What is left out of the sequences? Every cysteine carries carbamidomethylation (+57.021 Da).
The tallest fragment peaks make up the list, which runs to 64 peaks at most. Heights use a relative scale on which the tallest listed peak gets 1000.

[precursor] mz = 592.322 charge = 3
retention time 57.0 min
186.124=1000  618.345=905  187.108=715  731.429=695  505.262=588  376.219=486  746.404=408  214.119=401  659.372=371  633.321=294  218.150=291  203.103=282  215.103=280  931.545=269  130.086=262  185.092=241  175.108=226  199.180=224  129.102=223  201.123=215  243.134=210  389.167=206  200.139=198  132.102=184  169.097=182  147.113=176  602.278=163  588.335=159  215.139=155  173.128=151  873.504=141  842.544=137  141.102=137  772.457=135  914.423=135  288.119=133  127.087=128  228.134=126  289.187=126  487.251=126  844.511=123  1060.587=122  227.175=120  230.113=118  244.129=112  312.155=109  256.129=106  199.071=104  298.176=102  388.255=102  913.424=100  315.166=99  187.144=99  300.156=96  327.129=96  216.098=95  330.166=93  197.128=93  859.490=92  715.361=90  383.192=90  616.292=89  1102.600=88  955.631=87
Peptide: NVTTADLESLIIESAAK
Conf.: 99%
Also possible: none
Modifications: none
Molecular formula: C76H131N19O29
Cleavages seen: 14 of 16
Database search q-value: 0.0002
Protein match: 2-isopropylmalate synthase (leuA, A3DF94)
Residues: 368-384
Order taken from the database: N1-V2, T4-A5
Assigned peaks:
  147.113 y1
  218.150 y2
  289.187 y3
  376.219 y4
  505.262 y5
  618.345 y6
  731.429 y7
  844.511 y8
  931.545 y9
  1060.587 y10
  214.119 b2
  315.166 b3
  487.251 b5
  602.278 b6
  715.361 b7
  129.102 y1-H2O
  130.086 y1-NH3
  200.139 y2-H2O
  201.123 y2-NH3
  244.129 y5-H2O++
  913.424 b9-H2O
  186.124 a2
  175.108 int. TT-CO
  185.092 int. TT-H2O
  199.180 int. LI-CO
  203.103 int. TT
  215.139 int. LE-CO
  227.175 int. LI
  230.113 int. SAA
  243.134 int. LE
  288.119 int. TAD
  300.156 int. ADL
  312.155 int. LES-H2O
  330.166 int. LES
  389.167 int. TTAD

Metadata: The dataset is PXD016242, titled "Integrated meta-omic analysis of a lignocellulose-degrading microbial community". Enzyme: trypsin. The peptide ions were fragmented by HCD; the mass spectrometer was Q Exactive.